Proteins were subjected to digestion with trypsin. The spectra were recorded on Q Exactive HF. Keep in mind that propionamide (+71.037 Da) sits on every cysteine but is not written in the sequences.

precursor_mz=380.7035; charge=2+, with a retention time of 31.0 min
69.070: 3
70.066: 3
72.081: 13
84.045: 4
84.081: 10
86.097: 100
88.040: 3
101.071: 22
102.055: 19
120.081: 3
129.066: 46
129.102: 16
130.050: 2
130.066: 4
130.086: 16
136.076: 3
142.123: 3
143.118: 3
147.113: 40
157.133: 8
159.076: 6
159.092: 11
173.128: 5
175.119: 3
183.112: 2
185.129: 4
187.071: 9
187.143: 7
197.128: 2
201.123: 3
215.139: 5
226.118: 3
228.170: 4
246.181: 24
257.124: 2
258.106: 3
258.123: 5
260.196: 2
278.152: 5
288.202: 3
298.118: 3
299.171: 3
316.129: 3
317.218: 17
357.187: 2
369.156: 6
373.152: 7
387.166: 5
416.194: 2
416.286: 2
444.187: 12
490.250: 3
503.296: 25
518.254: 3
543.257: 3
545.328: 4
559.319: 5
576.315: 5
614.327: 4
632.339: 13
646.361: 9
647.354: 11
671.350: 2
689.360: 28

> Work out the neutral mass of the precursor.
The neutral mass is 759.392 Da, from (m/z − 1.00728) × 2.

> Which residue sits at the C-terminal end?
Lysine, symbol K.

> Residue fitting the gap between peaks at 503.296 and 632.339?
gap=129.043; residue=glutamate (E); residue mass=129.043

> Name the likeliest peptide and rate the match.
1) AGEWAVK, 0.99

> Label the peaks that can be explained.
imm V	72.081
imm E-H2O	84.045
imm K-NH3	84.081
a_2	101.071
imm E	102.055
b_2	129.066
y_1-H2O	129.102
y_1-NH3	130.086
y_1	147.113
int(GE-CO)	159.076
imm W	159.092
int(GE)	187.071
y_2-H2O	228.170
y_2	246.181
b_3	258.106
int(WA)	258.123
int(EW-H2O)	298.118
int(EW)	316.129
y_3	317.218
int(EWA-H2O)	369.156
int(GEW)	373.152
int(EWA)	387.166
a_4	416.194
b_4	444.187
y_4	503.296
y_5-H2O	614.327
y_5	632.339
y_6-H2O	671.350
y_6	689.360